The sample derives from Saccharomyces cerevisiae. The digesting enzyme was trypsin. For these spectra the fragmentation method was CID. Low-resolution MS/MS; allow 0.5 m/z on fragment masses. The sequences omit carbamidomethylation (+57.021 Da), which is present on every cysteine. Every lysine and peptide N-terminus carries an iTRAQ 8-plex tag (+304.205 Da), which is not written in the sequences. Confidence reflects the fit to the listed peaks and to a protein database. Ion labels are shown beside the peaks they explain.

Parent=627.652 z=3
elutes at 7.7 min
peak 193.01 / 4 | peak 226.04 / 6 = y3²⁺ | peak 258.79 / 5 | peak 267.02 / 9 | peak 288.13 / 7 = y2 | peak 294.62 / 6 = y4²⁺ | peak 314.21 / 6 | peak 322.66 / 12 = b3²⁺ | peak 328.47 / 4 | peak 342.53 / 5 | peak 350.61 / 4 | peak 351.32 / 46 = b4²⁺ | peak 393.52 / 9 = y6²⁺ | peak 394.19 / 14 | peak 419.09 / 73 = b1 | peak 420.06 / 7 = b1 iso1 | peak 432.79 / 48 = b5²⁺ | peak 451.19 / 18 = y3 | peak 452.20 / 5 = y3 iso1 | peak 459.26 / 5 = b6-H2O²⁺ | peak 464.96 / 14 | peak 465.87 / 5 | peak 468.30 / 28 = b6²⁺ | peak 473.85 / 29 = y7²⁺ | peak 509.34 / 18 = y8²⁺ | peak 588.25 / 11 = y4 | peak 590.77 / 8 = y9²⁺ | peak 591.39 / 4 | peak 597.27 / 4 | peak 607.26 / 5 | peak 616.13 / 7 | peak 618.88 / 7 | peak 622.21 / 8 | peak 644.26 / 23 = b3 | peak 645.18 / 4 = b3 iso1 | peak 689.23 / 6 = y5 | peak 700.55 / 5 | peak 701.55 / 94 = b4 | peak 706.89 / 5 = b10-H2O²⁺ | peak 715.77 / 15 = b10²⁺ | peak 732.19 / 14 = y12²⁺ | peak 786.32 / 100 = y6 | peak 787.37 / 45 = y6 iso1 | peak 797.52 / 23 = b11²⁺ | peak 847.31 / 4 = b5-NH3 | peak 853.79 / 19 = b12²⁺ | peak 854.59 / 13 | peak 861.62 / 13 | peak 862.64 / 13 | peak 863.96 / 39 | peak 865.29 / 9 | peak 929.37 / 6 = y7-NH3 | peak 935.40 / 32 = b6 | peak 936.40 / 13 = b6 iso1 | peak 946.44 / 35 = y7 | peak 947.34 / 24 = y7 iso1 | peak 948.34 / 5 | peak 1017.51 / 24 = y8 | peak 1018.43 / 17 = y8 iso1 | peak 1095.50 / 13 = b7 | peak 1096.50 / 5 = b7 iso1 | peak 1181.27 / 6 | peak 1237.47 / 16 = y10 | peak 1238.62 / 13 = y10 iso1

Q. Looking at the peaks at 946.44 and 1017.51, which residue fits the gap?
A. Gap of 71.07 observed, consistent with residue mass 71.04 for alanine (A).

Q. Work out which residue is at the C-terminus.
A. Arginine [R].

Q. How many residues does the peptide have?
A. Length: 13 residues.

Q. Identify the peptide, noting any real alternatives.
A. NPQGYACPTHYLR, firm

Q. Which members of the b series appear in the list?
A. b1, b3, b4, b5, b6, b7, b10, b11 and b12.

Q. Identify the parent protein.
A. Peptide methionine sulfoxide reductase (MXR1, P40029), residues 170 to 182.

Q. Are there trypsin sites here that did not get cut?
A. None present.